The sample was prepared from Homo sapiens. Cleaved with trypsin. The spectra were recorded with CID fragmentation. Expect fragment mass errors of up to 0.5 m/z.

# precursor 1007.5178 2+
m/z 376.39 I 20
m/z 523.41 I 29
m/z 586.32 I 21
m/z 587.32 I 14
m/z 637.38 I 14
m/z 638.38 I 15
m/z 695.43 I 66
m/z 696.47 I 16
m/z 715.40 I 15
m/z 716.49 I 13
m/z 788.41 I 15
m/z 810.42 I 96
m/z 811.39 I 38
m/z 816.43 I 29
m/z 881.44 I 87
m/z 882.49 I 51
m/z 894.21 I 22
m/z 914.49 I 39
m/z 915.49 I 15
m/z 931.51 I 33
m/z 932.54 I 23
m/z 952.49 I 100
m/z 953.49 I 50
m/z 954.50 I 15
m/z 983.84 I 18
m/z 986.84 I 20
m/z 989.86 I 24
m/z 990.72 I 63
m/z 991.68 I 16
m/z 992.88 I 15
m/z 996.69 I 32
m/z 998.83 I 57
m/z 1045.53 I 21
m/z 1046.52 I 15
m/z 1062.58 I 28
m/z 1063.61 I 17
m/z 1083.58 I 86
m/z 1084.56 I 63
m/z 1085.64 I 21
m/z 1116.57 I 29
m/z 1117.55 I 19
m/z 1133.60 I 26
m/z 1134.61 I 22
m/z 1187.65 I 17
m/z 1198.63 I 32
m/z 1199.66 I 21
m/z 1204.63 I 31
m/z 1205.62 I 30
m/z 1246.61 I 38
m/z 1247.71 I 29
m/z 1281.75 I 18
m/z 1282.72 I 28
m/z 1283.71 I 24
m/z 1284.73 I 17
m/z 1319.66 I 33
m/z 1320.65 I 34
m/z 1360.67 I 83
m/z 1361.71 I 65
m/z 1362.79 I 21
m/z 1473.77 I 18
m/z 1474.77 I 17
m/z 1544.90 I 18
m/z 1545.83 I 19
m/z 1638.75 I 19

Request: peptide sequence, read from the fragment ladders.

The precursor is at m/z 1007.5178, its charge is 2+, and its neutral mass is 2013.021 Da.

For the y series, read from the C-terminus and start from water plus a proton (19.018):
y1 376.39: +357.37 = K(+229.16)
y2 523.41: +147.02 = F
y3 638.38: +114.97 = D
y4 695.43: +57.05 = G
y5 810.42: +114.99 = D
y6 881.44: +71.02 = A
y7 952.49: +71.05 = A
y8 1083.58: +131.09 = M
y9 1246.61: +163.03 = Y
y10 1360.67: +114.06 = N
y11 1473.77: +113.10 = L/I
y12 1544.90: +71.13 = A
From the last y ion to the whole peptide (MH+): 469.13 = a gap of unknown composition

b ions, from the N-terminus, starting at a proton (1.007):
b ion 931.51: +930.50 = a gap of unknown composition
b ion 1062.58: +131.07 = M
b ion 1133.60: +71.02 = A
b ion 1204.63: +71.03 = A
b ion 1319.66: +115.03 = D
b ion 1638.75: +319.09 = a gap that could be R + Y
From the end of the b ladder to the whole peptide (MH+, less water): 357.27 = K(+229.16)

Reading, N- to C-terminus: [469.13]ALNYMAADGDFK(tmt) (unresolved stretches are given as masses). L = Leu or Ile.

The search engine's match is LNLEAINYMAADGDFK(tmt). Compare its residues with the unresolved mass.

469.13: LNLE, 469.254 by calculation
Peptide mass: 2013.008 Da (calculated).

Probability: 90%
Annotation: 376.39 [y(1)], 523.41 [y(2)], 637.38 [b(6)-NH3], 638.38 [y(3)], 695.43 [y(4)], 696.47 [y(4) isotope], 810.42 [y(5)], 811.39 [y(5) isotope], 881.44 [y(6)], 882.49 [y(6) isotope], 894.21 [y(14)++], 914.49 [b(8)-NH3], 915.49 [b(8)-NH3 isotope], 931.51 [b(8)], 932.54 [b(8) isotope], 952.49 [y(7)], 953.49 [y(7) isotope], 998.83 [prec-H2O++], 1045.53 [b(9)-NH3], 1046.52 [b(9)-NH3 isotope], 1062.58 [b(9)], 1063.61 [b(9) isotope], 1083.58 [y(8)], 1084.56 [y(8) isotope], 1116.57 [b(10)-NH3], 1117.55 [b(10)-NH3 isotope], 1133.60 [b(10)], 1134.61 [b(10) isotope], 1187.65 [b(11)-NH3], 1204.63 [b(11)], 1246.61 [y(9)], 1247.71 [y(9) isotope], 1319.66 [b(12)], 1320.65 [b(12) isotope], 1360.67 [y(10)], 1361.71 [y(10) isotope], 1473.77 [y(11)], 1474.77 [y(11) isotope], 1544.90 [y(12)], 1545.83 [y(12) isotope], 1638.75 [b(15)]